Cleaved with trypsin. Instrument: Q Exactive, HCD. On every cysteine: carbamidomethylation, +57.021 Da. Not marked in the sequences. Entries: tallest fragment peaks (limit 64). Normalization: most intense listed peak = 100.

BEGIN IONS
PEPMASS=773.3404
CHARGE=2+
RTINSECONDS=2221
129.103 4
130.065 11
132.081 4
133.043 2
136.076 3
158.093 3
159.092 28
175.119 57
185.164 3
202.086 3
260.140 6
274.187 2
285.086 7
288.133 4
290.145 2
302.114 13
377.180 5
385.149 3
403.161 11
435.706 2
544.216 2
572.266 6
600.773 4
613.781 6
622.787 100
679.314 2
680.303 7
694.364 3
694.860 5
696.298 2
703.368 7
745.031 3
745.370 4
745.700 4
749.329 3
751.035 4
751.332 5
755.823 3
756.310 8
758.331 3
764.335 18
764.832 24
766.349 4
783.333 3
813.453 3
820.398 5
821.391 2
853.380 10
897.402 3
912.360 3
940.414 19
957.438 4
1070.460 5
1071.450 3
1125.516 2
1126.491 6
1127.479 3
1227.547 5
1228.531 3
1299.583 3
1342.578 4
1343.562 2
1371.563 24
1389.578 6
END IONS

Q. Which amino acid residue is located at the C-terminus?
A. Arginine [R].

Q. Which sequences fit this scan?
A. WN[Deamidated]TWSSSYRSDR [99%]

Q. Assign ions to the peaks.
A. Y immonium at 136.076, y1-NH3 at 158.093, W immonium at 159.092, y1 at 175.119, internal TW-CO at 260.140, b2-NH3 at 285.086, internal TW at 288.133, y2 at 290.145, b2 at 302.114, y3 at 377.180, b3-H2O at 385.149, b3 at 403.161, y7++ at 435.706, y9++ at 572.266, y10-H2O++ at 613.781, y10++ at 622.787, y5-NH3 at 679.314, y11++ at 680.303, prec-H2O++ at 764.335, prec-NH3++ at 764.832, y6-NH3 at 766.349, y7-NH3 at 853.380, y8-NH3 at 940.414, y8 at 957.438, y9-H2O at 1125.516, y9-NH3 at 1126.491, y10-NH3 at 1227.547, y11-NH3 at 1342.578, a11 at 1343.562, b11 at 1371.563

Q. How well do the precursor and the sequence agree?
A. Calculated m/z 773.3395 implies an error of +1.2 ppm.

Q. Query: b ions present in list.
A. b2, b3 and b11.